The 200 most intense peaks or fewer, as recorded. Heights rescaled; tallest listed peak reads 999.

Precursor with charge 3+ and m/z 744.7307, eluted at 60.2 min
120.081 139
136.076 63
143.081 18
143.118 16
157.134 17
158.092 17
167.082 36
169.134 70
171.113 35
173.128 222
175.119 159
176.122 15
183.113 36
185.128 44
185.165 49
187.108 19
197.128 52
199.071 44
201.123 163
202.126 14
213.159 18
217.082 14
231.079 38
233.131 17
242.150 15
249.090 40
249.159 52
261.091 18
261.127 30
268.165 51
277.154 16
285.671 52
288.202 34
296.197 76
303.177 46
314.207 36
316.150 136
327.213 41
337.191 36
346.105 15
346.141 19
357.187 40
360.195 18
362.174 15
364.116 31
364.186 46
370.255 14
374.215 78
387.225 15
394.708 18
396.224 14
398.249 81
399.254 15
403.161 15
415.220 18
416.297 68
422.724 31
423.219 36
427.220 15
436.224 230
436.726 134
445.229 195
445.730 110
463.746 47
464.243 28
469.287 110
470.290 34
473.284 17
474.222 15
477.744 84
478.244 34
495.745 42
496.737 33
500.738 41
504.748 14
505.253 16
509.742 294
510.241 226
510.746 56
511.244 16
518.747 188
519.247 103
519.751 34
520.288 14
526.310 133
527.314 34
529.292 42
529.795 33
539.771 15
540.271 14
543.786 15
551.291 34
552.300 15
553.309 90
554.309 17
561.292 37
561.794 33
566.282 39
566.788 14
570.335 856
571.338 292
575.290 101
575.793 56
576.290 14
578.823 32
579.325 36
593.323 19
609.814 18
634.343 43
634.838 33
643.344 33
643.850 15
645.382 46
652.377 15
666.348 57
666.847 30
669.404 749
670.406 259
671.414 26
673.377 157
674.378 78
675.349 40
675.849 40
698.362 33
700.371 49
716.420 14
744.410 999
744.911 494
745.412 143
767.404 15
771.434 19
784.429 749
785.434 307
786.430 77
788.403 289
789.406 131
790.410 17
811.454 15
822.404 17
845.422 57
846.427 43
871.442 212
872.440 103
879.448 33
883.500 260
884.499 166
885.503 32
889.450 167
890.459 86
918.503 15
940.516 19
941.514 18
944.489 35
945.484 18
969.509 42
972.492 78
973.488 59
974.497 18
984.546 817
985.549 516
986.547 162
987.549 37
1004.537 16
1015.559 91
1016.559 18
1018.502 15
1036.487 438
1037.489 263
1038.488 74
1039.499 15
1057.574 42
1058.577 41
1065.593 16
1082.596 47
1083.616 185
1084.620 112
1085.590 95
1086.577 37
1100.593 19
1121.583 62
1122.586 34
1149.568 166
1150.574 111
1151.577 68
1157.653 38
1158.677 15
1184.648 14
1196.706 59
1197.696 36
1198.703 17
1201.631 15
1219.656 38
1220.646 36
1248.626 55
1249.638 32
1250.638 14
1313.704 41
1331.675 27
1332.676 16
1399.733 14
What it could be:
1. RVAAAGFDTM[Oxidation]LVTVDVPVAGAR: very high, 99%
Formula: C97H162N28O30S
Calculated mass: 2231.1732 Da
Precursor mass error: -1.3 ppm
Backbone bonds with an ion: 18 of 21
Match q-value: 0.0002
Source protein: Putative L-lactate dehydrogenase (lldD, P9WND5)
Species: Mycobacterium tuberculosis
Residues whose order the peaks leave open: R1-A3, G20-A21
Peak labels: {"120.081": "b2-NH3++", "143.081": "int AA", "143.118": "int VA-CO", "158.092": "y1-NH3", "169.134": "int VP-CO", "171.113": "int VA", "173.128": "int VT-CO", "175.119": "y1", "176.122": "y1 isotope", "183.113": "int VT-H2O", "185.165": "int LV-CO", "197.128": "int VP", "199.071": "int DT-H2O", "201.123": "int VT", "202.126": "int VT isotope", "213.159": "int LV", "217.082": "int DT", "231.079": "int TM[Oxidation]-H2O", "233.131": "int M[Oxidation]L-CO", "242.150": "int VAA", "249.090": "int TM[Oxidation]", "261.127": "int M[Oxidation]L", "268.165": "int PVA", "285.671": "y6++", "296.197": "int VPV", "303.177": "y3", "314.207": "int LVT", "316.150": "int TVD", "327.213": "b3", "337.191": "b7++", "346.105": "int DTM[Oxidation]-H2O", "357.187": "y4-NH3", "360.195": "int M[Oxidation]LV", "362.174": "int TM[Oxidation]L", "364.116": "int DTM[Oxidation]", "370.255": "a4", "374.215": "y4", "394.708": "b8++", "396.224": "int PVAGA", "398.249": "b4", "399.254": "b4 isotope", "415.220": "int VTVD", "436.224": "b9-H2O++", "436.726": "b9-H2O++ isotope", "445.229": "b9++", "445.730": "b9++ isotope", "469.287": "b5", "470.290": "b5 isotope", "473.284": "y5", "509.742": "b10-H2O++", "510.241": "b10-H2O++ isotope", "510.746": "b10-H2O++ 2nd isotope", "511.244": "b10-H2O++ 3rd isotope", "518.747": "b10++", "519.247": "b10++ isotope", "519.751": "b10++ 2nd isotope", "526.310": "b6", "527.314": "b6 isotope", "553.309": "y6-NH3", "554.309": "y6-NH3 isotope", "566.282": "b11-H2O++", "566.788": "b11-H2O++ isotope", "570.335": "y6", "571.338": "y6 isotope", "575.290": "b11++", "575.793": "b11++ isotope", "576.290": "b11++ 2nd isotope", "645.382": "a7", "652.377": "y7-NH3", "666.348": "b13-H2O++", "666.847": "b13-H2O++ isotope", "669.404": "y7", "670.406": "y7 isotope", "671.414": "y7 2nd isotope", "673.377": "b7", "674.378": "b7 isotope", "675.349": "b13++", "675.849": "b13++ isotope", "767.404": "y8-NH3", "784.429": "y8", "785.434": "y8 isotope", "786.430": "y8 2nd isotope", "788.403": "b8", "789.406": "b8 isotope", "790.410": "b8 2nd isotope", "845.422": "y16-NH3++", "871.442": "b9-H2O", "872.440": "b9-H2O isotope", "883.500": "y9", "884.499": "y9 isotope", "885.503": "y9 2nd isotope", "889.450": "b9", "890.459": "b9 isotope", "944.489": "y19-H2O++", "972.492": "b10-CH4SO", "973.488": "b10-CH4SO isotope", "974.497": "b10-CH4SO 2nd isotope", "984.546": "y10", "985.549": "y10 isotope", "986.547": "y10 2nd isotope", "987.549": "y10 3rd isotope", "1036.487": "b10", "1037.489": "b10 isotope", "1038.488": "b10 2nd isotope", "1039.499": "b10 3rd isotope", "1083.616": "y11", "1084.620": "y11 isotope", "1121.583": "a11", "1122.586": "a11 isotope", "1149.568": "b11", "1150.574": "b11 isotope", "1151.577": "b11 2nd isotope", "1184.648": "b12-CH4SO", "1196.706": "y12", "1197.696": "y12 isotope", "1198.703": "y12 2nd isotope", "1331.675": "b13-H2O", "1332.676": "b13-H2O isotope"}

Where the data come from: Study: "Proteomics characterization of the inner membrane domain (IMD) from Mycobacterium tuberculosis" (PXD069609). The origin of the sample is Mycobacterium tuberculosis TBR27. Sample details: material: inner membrane domain fraction; medium: Middlebrook 7H9 with OADC. enzyme=trypsin. Run on Q Exactive.